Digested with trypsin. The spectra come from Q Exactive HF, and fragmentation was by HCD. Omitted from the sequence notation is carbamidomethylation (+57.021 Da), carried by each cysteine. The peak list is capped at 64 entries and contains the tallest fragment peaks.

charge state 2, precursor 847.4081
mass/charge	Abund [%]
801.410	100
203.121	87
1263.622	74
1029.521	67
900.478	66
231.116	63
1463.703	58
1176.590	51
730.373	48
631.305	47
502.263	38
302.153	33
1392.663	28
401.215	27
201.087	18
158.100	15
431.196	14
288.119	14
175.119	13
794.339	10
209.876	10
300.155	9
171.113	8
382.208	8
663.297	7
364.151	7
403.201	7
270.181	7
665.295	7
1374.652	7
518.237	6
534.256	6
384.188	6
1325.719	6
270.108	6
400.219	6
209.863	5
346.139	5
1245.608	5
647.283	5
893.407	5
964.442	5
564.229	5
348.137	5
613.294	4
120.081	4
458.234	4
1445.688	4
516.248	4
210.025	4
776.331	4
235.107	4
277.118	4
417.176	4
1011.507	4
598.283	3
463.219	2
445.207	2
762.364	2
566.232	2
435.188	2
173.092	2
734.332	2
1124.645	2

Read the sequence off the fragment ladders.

Taking the precursor at m/z 847.4081 with its charge of 2+, we get a neutral mass of 1692.802 Da.

y-ion series, C-terminus onward, starting at 19.018 (water plus a proton):
y1 175.119: +156.101 = R
y3 401.215: +226.096 = perhaps E + P (order unknown)
y4 502.263: +101.048 = T
y5 631.305: +129.042 = E
y6 730.373: +99.068 = V
y7 801.410: +71.037 = A
y8 900.478: +99.068 = V
y9 1029.521: +129.043 = E
y10 1176.590: +147.069 = F
y11 1263.622: +87.032 = S
y12 1392.663: +129.041 = E
y13 1463.703: +71.040 = A
From the final y ion to the whole peptide (MH+): 230.11 = perhaps E + T, or M + V (order unknown)

Take a proton (1.007) as the start and read the b series from the N-terminus:
b2 231.116: +230.109 = perhaps E + T, or M + V (order unknown)
b3 302.153: +71.037 = A
b4 431.196: +129.043 = E
b6 665.295: +234.099 = perhaps A + Y, or F + S, or H + P (order unknown)
b7 794.339: +129.044 = E
b8 893.407: +99.068 = V
b9 964.442: +71.035 = A

Reading, N- to C-terminus: <230.109>AESFEVAVET<226.096>R (unresolved stretches are given as masses).

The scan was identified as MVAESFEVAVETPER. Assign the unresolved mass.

230.109: MV, 230.109 by calculation
226.096: PE, 226.095 by calculation
Whole peptide: calculated 1692.803 Da, measured 1692.802.

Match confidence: secure, 99%
Fragment matches:
120.081	F immonium
171.113	int. VA
173.092	int. AE-CO
175.119	y1+
201.087	int. AE
203.121	a2+
231.116	b2+
235.107	int. SF
270.108	int. AES-H2O
270.181	int. VAV
277.118	int. FE
288.119	int. AES
300.155	int. VAE
302.153	b3+
346.139	int. ESF-H2O
364.151	int. ESF
384.188	y3-NH3+
401.215	y3+
403.201	a4+
431.196	b4+
435.188	int. AESF
463.219	int. SFEV
502.263	y4+
613.294	y5-H2O+
631.305	y5+
647.283	b6-H2O+
665.295	b6+
730.373	y6+
776.331	b7-H2O+
794.339	b7+
801.410	y7+
893.407	b8+
900.478	y8+
964.442	b9+
1011.507	y9-H2O+
1029.521	y9+
1176.590	y10+
1245.608	y11-H2O+
1263.622	y11+
1374.652	y12-H2O+
1392.663	y12+
1445.688	y13-H2O+
1463.703	y13+